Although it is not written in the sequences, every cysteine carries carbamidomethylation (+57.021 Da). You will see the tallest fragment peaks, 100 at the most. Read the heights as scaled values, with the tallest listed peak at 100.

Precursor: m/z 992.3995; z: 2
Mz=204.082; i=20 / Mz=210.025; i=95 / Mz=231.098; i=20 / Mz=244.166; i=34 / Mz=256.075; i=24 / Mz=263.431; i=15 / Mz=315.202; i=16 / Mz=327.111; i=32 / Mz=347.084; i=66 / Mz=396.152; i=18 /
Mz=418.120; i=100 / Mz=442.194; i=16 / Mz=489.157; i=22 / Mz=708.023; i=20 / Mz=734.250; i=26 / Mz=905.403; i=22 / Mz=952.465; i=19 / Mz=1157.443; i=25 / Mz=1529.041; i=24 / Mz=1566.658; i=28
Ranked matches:
#1 (+26.02)-CCAAEDQAACFTEEAPK 0.40
Measured neutral mass: 1982.784 Da
Peak assignments: 244.166 is y2, 315.202 is y3, 1566.658 is y14, 347.084 is b2, 418.120 is b3, 489.157 is b4, 231.098 is int(TE)

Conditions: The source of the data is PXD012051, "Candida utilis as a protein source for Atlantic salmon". Derived from Salmo salar. Plasma diluted to 40 µg protein, in-solution trypsin digestion, ZipTip C18 cleanup; nanoLC on 50 cm Acclaim PepMap C18 coupled to Q Exactive, DDA top-10 HCD, label-free MS1 quantification with MaxQuant. Experimental condition: material: blood plasma. Digestion of the proteins employed trypsin. Instrument used: Q Exactive.